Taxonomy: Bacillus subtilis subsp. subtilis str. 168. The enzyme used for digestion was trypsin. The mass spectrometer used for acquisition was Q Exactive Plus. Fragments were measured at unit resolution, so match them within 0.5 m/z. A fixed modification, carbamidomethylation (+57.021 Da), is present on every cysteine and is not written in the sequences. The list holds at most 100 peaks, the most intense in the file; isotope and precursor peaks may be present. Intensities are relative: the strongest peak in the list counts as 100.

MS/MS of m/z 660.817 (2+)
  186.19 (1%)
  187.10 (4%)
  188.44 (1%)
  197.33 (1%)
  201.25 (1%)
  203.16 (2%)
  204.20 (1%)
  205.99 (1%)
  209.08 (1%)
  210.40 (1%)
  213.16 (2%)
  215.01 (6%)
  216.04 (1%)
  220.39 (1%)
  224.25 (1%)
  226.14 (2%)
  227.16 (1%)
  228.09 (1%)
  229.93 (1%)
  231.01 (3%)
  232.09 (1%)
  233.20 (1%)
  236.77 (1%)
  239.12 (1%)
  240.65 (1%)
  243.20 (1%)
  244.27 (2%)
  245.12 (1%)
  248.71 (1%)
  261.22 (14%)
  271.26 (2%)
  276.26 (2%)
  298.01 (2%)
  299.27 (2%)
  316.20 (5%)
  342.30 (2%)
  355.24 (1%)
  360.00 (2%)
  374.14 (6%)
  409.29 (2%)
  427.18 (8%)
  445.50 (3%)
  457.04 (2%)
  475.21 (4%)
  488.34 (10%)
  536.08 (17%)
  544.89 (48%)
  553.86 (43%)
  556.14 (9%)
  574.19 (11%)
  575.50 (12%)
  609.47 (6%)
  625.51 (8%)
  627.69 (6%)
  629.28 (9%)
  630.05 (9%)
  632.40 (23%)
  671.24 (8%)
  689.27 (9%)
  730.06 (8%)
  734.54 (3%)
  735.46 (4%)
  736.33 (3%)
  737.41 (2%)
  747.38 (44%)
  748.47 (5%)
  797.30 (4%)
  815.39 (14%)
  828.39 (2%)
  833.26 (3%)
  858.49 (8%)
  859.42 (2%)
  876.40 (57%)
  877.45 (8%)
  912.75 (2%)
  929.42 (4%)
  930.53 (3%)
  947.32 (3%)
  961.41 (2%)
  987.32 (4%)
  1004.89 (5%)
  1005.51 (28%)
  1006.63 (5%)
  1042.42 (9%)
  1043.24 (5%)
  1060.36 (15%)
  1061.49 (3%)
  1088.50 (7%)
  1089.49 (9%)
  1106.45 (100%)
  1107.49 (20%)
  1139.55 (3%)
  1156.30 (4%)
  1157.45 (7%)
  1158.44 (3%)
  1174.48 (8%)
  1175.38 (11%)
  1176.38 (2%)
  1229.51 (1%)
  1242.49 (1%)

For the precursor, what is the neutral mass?
1319.619 Da. Working: subtract the proton mass 1.00728 from the m/z, then multiply by 2.

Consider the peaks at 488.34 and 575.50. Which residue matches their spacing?
The step is 87.16; serine (S) has residue mass 87.03 and matches it.

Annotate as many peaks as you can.
187.10 a2, 215.01 b2, 244.27 y2-NH3, 261.22 y2, 316.20 b3, 427.18 b4-H2O, 488.34 y4, 544.89 y10-H2O++, 553.86 y10++, 556.14 b5-H2O, 574.19 b5, 575.50 y5, 632.40 y6, 671.24 b6-H2O, 689.27 b6, 747.38 y7, 748.47 y7 isotope, 815.39 b8-H2O, 833.26 b8, 858.49 y8-H2O, 876.40 y8, 877.45 y8 isotope, 929.42 b9-H2O, 947.32 b9, 987.32 y9-H2O, 1005.51 y9, 1006.63 y9 isotope, 1042.42 b10-H2O, 1043.24 b10-H2O isotope, 1060.36 b10, 1061.49 b10 isotope, 1088.50 y10-H2O, 1089.49 y10-NH3, 1106.45 y10, 1107.49 y10 isotope, 1157.45 b11-NH3, 1158.44 b11-NH3 isotope, 1174.48 b11

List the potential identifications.
TLTEEDGSNLNK
Certainty: very strong, 99%

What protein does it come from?
DNA methyltransferase A (dnmA, O31504), residues 199 to 210.

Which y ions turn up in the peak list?
y2, y4, y5, y6, y7, y8, y9 and y10.

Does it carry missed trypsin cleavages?
It has none.

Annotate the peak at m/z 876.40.
mz=876.40; ion=y8; description=the last 8 residues (EDGSNLNK), charge 1+